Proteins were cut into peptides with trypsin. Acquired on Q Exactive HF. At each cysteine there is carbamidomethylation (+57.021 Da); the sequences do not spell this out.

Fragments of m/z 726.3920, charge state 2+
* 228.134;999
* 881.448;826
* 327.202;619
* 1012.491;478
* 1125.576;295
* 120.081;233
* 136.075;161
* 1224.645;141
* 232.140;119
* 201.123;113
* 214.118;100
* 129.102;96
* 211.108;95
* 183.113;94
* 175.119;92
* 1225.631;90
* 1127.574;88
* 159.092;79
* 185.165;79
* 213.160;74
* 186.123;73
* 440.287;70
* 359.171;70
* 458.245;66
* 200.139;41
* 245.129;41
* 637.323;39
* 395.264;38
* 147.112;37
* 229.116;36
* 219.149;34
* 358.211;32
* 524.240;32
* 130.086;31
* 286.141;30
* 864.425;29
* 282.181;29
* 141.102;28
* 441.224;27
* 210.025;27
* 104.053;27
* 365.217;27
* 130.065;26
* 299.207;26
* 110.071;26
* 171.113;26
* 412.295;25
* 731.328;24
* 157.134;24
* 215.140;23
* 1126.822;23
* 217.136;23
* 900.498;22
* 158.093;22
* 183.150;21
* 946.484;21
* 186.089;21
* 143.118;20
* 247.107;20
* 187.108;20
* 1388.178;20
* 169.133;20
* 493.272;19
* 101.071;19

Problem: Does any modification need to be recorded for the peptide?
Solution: The answer is no.

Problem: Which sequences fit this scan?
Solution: INVIMPFLYEGR, 98%

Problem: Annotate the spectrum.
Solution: imm M 104.05 | imm F 120.08 | imm Y 136.08 | y1-NH3 158.09 | y1 175.12 | internal VI-CO 185.17 | internal NV-CO 186.12 | a2 200.14 | b2-NH3 211.11 | internal VI 213.16 | internal NV 214.12 | internal IM-CO 217.14 | b2 228.13 | y2 232.14 | internal IM 245.13 | a3 299.21 | b3 327.20 | internal PFL 358.21 | b4 440.29 | y7²⁺ 441.22 | internal NVIM 458.25 | y4 524.24 | y5 637.32 | y7-NH3 864.43 | y7 881.45 | y8 1012.49 | y9 1125.58 | y10 1224.65

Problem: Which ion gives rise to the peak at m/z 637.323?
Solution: The identity of the m/z 637.323 peak is y5: the last 5 residues (LYEGR), charge 1+.

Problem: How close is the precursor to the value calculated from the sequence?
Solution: +3.6 ppm, based on a calculated m/z of 726.3894.

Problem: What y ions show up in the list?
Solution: y1, y2, y4, y5, y7, y8, y9 and y10.